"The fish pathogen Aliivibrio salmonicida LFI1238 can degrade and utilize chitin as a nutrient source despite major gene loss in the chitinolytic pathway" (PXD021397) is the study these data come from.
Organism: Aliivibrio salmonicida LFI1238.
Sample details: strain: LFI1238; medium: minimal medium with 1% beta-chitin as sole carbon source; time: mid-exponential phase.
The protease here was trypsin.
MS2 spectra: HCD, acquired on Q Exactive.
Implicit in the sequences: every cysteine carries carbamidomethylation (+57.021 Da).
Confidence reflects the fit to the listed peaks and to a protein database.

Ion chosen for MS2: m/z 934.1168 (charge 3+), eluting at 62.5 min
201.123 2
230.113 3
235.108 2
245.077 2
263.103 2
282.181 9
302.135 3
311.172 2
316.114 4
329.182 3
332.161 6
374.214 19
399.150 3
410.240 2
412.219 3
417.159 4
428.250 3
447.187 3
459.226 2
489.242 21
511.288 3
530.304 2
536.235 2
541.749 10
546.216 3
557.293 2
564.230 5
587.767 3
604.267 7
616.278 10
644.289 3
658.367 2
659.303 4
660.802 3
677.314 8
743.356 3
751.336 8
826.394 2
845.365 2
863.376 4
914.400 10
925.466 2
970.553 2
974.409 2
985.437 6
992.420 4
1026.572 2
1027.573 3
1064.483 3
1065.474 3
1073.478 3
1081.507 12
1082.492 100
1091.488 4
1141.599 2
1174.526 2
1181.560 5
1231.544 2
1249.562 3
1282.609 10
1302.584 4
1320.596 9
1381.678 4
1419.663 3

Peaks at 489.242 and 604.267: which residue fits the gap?
A residue mass of 115.027, that of asparagine (N) with deamidation, matches the observed gap of 115.025.

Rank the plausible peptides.
TAEDFLGEEVTGAVVTVPAYFN(deam)DAQR
Probability: 0.99

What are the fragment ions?
201.12 → int. VT
230.11 → int. TGA
235.11 → int. AY
245.08 → int. ED
263.10 → int. DF
302.14 → b3
316.11 → int. AED
329.18 → int. VTGA
332.16 → int. PAY
374.21 → y3
399.15 → b4-H2O
417.16 → b4
489.24 → y4
536.24 → a5
541.75 → y9^2+
546.22 → b5-H2O
564.23 → b5
604.27 → y5
659.30 → b6-H2O
677.31 → b6
751.34 → y6
845.37 → b8-H2O
863.38 → b8
914.40 → y7
974.41 → b9-H2O
985.44 → y8
992.42 → b9
1064.48 → y9-H2O
1073.48 → b10-H2O
1082.49 → y9
1091.49 → b10
1174.53 → b11-H2O
1181.56 → y10
1231.54 → b12-H2O
1249.56 → b12
1282.61 → y11
1302.58 → b13-H2O
1320.60 → b13
1381.68 → y12
1419.66 → b14

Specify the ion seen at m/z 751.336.
That peak, m/z 751.336, is y6: the last 6 residues (FNDAQR), charge 1+.